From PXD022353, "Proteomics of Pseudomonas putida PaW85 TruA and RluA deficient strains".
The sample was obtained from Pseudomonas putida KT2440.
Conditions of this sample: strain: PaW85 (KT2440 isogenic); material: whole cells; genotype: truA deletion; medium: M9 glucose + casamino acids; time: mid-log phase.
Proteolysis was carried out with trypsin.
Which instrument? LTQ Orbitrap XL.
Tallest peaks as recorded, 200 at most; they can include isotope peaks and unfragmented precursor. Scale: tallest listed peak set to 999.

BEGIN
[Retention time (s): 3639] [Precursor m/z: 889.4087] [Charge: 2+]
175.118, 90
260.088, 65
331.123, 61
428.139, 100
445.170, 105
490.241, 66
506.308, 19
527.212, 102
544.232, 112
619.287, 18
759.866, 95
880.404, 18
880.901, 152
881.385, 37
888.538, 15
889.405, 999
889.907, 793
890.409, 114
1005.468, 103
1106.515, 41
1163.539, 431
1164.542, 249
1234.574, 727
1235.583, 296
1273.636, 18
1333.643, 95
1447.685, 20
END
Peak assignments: 175.12 (y(1)), 490.24 (y(3)), 619.29 (y(4)), 1005.47 (y(8)), 1106.52 (y(9)), 1163.54 (y(10)), 1234.57 (y(11)), 1333.64 (y(12)), 1447.69 (y(13)), 759.87 (y(14)++), 260.09 (b(3)), 331.12 (b(4)), 445.17 (b(5)), 544.23 (b(6)), 428.14 (b(5)-NH3), 527.21 (b(6)-NH3), 880.40 (precursor-H2O++), 880.90 (precursor-NH3++), 889.41 (precursor++), 889.91 (precursor++ 13C), 890.41 (precursor++ 13C2), 1164.54 (y(10) 13C), 1235.58 (y(11) 13C)
Possible peptides:
1. GSDANVAGTSNGKEWER, 99%
Error: +0.1 ppm | Cleavages seen: 10 of 16 | Protein match: Basic-amino-acid specific porin OprD (oprD, Q88NK1) | Residues: 353-369 | Taxon: Pseudomonas putida